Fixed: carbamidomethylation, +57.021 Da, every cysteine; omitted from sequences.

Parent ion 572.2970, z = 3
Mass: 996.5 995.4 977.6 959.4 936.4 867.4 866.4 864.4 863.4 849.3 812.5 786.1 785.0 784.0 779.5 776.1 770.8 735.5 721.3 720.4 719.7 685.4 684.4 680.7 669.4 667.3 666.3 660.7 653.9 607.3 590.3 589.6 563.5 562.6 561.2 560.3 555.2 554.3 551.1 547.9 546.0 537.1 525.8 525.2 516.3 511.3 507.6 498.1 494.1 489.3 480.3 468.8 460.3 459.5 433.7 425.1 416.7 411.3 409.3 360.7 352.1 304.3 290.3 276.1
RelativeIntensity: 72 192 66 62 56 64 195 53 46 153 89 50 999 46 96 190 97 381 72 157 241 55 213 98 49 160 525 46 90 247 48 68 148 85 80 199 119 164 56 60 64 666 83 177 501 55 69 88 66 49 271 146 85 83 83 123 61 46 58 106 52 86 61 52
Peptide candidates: {"NHQNLLESLEQYVK": 0.99}
Mods: none
Elemental formula: C75H119N21O25
Calculated monoisotopic mass: 1713.8686 Da
Measured neutral mass: 1713.869 Da
Fragment matches: 409.3 -> y3, 537.1 -> y4, 666.3 -> y5, 779.5 -> y6, 866.4 -> y7, 433.7 -> y7^2, 995.4 -> y8, 498.1 -> y8^2, 494.1 -> b4, 607.3 -> b5, 304.3 -> b5^2, 720.4 -> b6, 360.7 -> b6^2, 849.3 -> b7, 936.4 -> b8, 468.8 -> b8^2, 525.2 -> b9^2, 653.9 -> b11^2, 735.5 -> b12^2, 785.0 -> b13^2, 516.3 -> b9-H2O^2, 352.1 -> a3, 667.3 -> y5 M+1, 721.3 -> b6 M+1, 867.4 -> y7 M+1, 996.5 -> y8 M+1

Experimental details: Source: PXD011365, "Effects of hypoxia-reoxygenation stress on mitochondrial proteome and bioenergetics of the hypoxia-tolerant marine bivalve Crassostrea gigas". Sample organism: Magallana gigas. Sample conditions: material: gill mitochondria; extract: phosphoprotein-enriched mitochondrial proteins. Proteins were digested with trypsin. Fragments were measured at unit resolution, so match them within 0.5 m/z.